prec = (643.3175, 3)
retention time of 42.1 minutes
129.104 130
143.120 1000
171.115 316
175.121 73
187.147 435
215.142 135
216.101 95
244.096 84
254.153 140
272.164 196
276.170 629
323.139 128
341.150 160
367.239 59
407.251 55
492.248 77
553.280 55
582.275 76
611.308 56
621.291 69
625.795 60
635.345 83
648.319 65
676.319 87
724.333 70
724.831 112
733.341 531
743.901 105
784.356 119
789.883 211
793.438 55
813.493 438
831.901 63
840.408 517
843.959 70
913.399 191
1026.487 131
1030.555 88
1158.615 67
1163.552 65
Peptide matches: not identified
Neutral mass: 1926.931 Da

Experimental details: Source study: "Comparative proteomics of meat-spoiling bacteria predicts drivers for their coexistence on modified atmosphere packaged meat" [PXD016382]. Sample conditions: material: bacterial cells; medium: meat simulation medium; time: exponential growth phase. The proteins were cleaved with trypsin. Acquisition details: instrument Q Exactive HF-X, fragmentation HCD.